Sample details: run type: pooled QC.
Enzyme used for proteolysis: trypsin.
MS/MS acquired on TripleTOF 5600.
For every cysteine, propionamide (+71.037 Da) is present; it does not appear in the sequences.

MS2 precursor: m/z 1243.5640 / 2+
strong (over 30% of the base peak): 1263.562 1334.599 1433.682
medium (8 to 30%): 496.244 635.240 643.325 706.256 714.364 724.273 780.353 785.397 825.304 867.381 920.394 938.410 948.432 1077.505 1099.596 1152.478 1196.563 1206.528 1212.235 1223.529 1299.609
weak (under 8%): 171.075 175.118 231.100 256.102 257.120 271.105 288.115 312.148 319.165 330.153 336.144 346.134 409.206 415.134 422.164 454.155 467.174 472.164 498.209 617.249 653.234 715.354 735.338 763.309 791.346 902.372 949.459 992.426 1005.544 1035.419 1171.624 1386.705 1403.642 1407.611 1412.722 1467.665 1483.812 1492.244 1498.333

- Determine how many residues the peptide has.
  A total of 23 residues.

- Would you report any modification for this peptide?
  No, there is none to report.

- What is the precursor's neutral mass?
  2485.113 Da = 2 × (m/z − 1.00728).

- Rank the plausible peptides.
  GETSDYATLDVAGEEYAAFSSFR
Est. probability: 0.90
Runners-up: none

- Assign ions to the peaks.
  175.12 is y1, 288.12 is b3, 467.17 is TSDY internal, 472.16 is b5-H2O, 496.24 is y4, 635.24 is b6-H2O, 643.33 is y5, 653.23 is b6, 706.26 is b7-H2O, 714.36 is y6, 724.27 is b7, 785.40 is y7, 920.39 is b9-H2O, 938.41 is b9, 1035.42 is b10-H2O, 1077.51 is y9, 1206.53 is y10, 1223.53 is b12, 1263.56 is y11, 1334.60 is y12, 1433.68 is y13

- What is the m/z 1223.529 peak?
  The peak at m/z 1223.529 belongs to b12, i.e. the first 12 residues (GETSDYATLDVA), charge 1+.